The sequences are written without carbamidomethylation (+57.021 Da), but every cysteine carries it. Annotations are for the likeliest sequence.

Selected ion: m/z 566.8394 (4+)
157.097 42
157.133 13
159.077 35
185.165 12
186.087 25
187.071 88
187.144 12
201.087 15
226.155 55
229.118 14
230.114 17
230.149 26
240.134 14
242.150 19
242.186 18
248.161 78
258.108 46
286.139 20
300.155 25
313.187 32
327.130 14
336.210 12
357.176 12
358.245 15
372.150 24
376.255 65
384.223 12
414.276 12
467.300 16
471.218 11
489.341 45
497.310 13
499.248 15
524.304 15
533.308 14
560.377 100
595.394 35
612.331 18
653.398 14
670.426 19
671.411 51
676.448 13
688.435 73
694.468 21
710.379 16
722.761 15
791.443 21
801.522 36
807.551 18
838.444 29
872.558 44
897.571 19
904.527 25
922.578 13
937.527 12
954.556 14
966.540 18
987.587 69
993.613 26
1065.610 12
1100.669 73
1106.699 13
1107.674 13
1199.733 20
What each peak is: 248.161 -> y2 +TK, 376.255 -> y3 +K, 489.341 -> y4 +I, 560.377 -> y5 +A, 688.435 -> y6 +Q, 230.149 -> y6^3+, 801.522 -> y7 +L, 872.558 -> y8 +A, 987.587 -> y9 +D, 1100.669 -> y10 +L, 1199.733 -> y11 +V, 897.571 -> y16^2+, 157.097 -> b2 +VG, 286.139 -> b3 +E, 357.176 -> b4 +A, 471.218 -> b5 +N, 1065.610 -> b10, 533.308 -> b10^2+, 358.245 -> y3-H2O, 670.426 -> y6-H2O, 671.411 -> y6-NH3, 336.210 -> y6-NH3^2+, 791.443 -> b8-H2O, 524.304 -> b10-H2O^2+, 159.077 -> GE-CO internal, 186.087 -> AN internal, 187.071 -> GE internal, 201.087 -> EA internal, 226.155 -> PK internal, 229.118 -> LD internal, 242.150 -> LQ internal, 242.186 -> KL internal, 258.108 -> GEA internal, 300.155 -> LDA internal, 313.187 -> ALQ internal, 372.150 -> GEAN internal, 384.223 -> ALQA internal, 467.300 -> PKLQ internal, 595.394 -> PKLQK internal
Sequences that fit: {"VGEANPKLQKVLDALQAIKTK": 0.99}
PTMs: none; Elemental formula: C101H178N28O30; Explained intensity: 77%; Bonds covered: 14 of 20; Organism: Homo sapiens; Residues the ladder does not order: V1-G2, P6-K10, T20-K21

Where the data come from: The sample derives from Homo sapiens. Experimental condition: material: colon mucosa biopsy (sigmoid); clinical group: ulcerative colitis (non-inflamed tissue); method: nanoLC C18, Q Exactive Plus, positive DDA, label-free. The enzyme used for digestion was trypsin. The method of fragmentation was HCD.